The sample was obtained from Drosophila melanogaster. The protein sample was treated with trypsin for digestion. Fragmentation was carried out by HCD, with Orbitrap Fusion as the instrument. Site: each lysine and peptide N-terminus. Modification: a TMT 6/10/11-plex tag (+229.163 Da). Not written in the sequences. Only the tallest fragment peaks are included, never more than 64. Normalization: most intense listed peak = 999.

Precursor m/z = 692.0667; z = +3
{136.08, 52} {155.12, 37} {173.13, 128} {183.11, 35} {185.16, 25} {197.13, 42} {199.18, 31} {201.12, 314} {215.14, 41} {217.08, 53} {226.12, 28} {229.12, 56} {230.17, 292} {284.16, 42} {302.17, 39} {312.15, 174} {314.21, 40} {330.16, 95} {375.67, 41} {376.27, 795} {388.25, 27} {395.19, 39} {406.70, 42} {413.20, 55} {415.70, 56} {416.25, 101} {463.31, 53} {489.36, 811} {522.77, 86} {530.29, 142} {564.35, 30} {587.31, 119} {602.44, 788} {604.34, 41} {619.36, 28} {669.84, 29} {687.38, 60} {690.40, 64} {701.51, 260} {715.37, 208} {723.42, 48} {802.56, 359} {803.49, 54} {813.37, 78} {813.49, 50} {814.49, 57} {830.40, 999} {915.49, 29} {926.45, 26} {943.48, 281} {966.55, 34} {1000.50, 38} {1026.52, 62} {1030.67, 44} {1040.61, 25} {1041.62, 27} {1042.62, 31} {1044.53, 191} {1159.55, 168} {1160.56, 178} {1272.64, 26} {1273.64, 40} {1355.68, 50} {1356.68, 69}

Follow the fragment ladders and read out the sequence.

Precursor neutral mass is 2073.178 Da (m/z 692.0667, charge state 3+).

y-ion series, C-terminus onward, starting at 19.018 (water plus a proton):
y1 376.27: +357.25 = K(+229.16)
y2 489.36: +113.09 = L/I
y3 602.44: +113.08 = L/I
y4 701.51: +99.07 = V
y5 802.56: +101.05 = T
y7 1030.67: +228.11 = a gap consistent with D + L/I, or E + V, or M + P
From: last y ion; to: whole peptide (MH+); difference: 1043.52 = a gap, not read here

b ions, from the N-terminus, starting at a proton (1.007):
b1 416.25: +415.24 = W with the terminal +229.16
b2 530.29: +114.04 = N
b3 587.31: +57.02 = G
b4 715.37: +128.06 = Q
b5 830.40: +115.03 = D
b6 943.48: +113.08 = L/I
b7 1044.53: +101.05 = T
b8 1159.55: +115.02 = D
b9 1272.64: +113.09 = L/I

We match the spectrum to WNGQDLTDLTVLIK, calculated mass 2073.188 Da. Note that the steps do not separate L from I.

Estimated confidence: 0.99
Interpreted peaks:
internal-TV-CO 173.13
internal-TV-H2O 183.11
internal-LT-H2O 197.13
internal-TV 201.12
internal-LT 215.14
internal-TD 217.08
internal-DL 229.12
whole tag 230.17
internal-DLT-H2O 312.15
internal-LTV 314.21
internal-DLT 330.16
y1+ 376.27
a1+ 388.25
b1+ 416.25
y2+ 489.36
b2+ 530.29
b3+ 587.31
y3+ 602.44
a4+ 687.38
y4+ 701.51
b4+ 715.37
y5+ 802.56
b5-NH3+ 813.37
b5+ 830.40
a6+ 915.49
b6-NH3+ 926.45
b6+ 943.48
b7-H2O+ 1026.52
y7+ 1030.67
b7+ 1044.53
b8+ 1159.55
b8+ isotope 1160.56
b9+ 1272.64
b9+ isotope 1273.64
b10-H2O+ 1355.68
b10-H2O+ isotope 1356.68